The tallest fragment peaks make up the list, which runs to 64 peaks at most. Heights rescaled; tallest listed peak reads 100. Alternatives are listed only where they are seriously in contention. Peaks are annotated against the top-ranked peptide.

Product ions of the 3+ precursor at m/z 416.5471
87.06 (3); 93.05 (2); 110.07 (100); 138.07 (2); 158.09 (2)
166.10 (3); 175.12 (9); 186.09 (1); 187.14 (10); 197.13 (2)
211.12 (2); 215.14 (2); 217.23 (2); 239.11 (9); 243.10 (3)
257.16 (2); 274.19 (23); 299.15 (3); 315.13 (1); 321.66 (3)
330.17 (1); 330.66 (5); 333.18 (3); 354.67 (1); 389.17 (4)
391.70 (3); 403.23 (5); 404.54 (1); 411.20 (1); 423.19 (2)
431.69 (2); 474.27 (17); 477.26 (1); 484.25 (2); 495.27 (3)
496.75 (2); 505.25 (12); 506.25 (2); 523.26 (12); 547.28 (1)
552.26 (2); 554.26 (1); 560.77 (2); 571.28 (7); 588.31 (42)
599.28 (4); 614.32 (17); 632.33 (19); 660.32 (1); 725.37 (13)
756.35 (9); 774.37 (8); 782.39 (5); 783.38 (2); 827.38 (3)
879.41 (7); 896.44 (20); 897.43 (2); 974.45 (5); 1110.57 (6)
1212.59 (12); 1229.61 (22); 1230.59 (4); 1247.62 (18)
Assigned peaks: {"175.12": "y1", "274.19": "y2", "403.23": "y3", "474.27": "y4", "588.31": "y5", "725.37": "y6", "782.39": "y7", "391.70": "y7++", "896.44": "y8", "1110.57": "y10", "239.11": "b2", "523.26": "b5", "660.32": "b6", "330.66": "b6++", "774.37": "b7", "974.45": "b9", "158.09": "y1-NH3", "257.16": "y2-NH3", "571.28": "y5-NH3", "354.67": "y6-NH3++", "879.41": "y8-NH3", "496.75": "y9-NH3++", "547.28": "y10-NH3++", "321.66": "b6-H2O++", "756.35": "b7-H2O", "211.12": "a2", "495.27": "a5", "632.33": "a6", "1247.62": "prec", "186.09": "int NA", "187.14": "int TI-CO", "197.13": "int TI-H2O", "215.14": "int TI", "315.13": "int NAE", "87.06": "N immonium", "110.07": "H immonium"}
Best match: HTINGHNAEVR
ID confidence: 99%
Modifications: none | Formula: C51H82N20O17 | Calculated monoisotopic mass: 1246.6167 Da | Matched intensity: 76% | Cleavages seen: 10 of 10 | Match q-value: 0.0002 | Taxon: Homo sapiens | Residues whose order the peaks leave open: none

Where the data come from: Material from Homo sapiens was analysed. Recorded for this sample: extract: MHC class I immunoprecipitated peptides. Note that the peptides were measured with no protease digestion. Measurements were performed with orbitrap as the instrument.